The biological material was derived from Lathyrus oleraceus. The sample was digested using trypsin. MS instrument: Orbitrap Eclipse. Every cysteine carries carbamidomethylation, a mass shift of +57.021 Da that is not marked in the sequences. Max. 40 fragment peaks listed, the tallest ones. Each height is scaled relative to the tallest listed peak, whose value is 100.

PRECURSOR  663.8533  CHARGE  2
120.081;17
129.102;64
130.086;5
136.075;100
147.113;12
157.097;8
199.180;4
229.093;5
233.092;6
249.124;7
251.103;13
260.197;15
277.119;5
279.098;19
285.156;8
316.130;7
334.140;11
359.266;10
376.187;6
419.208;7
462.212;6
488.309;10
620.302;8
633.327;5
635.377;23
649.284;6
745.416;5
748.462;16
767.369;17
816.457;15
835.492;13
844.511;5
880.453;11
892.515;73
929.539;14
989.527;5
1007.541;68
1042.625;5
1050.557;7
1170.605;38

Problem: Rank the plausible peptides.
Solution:
1. GVYDGSLFEVLK (prob. 0.99)

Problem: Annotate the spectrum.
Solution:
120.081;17 [Imm-F]
129.102;64 [a2]
130.086;5 [y1-NH3]
136.075;100 [Imm-Y]
147.113;12 [y1]
157.097;8 [b2]
199.180;4 [?]
229.093;5 [?]
233.092;6 [?]
249.124;7 [int FE-CO]
251.103;13 [int YD-CO]
260.197;15 [y2]
277.119;5 [int FE]
279.098;19 [int YD]
285.156;8 [?]
316.130;7 [?]
334.140;11 [?]
359.266;10 [y3]
376.187;6 [int FEV]
419.208;7 [?]
462.212;6 [?]
488.309;10 [y4]
620.302;8 [?]
633.327;5 [?]
635.377;23 [y5]
649.284;6 [?]
745.416;5 [?]
748.462;16 [y6]
767.369;17 [?]
816.457;15 [?]
835.492;13 [y7]
844.511;5 [?]
880.453;11 [?]
892.515;73 [y8]
929.539;14 [?]
989.527;5 [y9-H2O]
1007.541;68 [y9]
1042.625;5 [?]
1050.557;7 [?]
1170.605;38 [y10]

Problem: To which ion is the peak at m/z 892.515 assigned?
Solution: The ion at m/z 892.515 is y8, corresponding to the last 8 residues (GSLFEVLK), charge 1+.

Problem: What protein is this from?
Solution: Peroxygenase 4 (KIW84_061257, A0A9D5A4Z0, Pisum sativum), residues 185 to 196.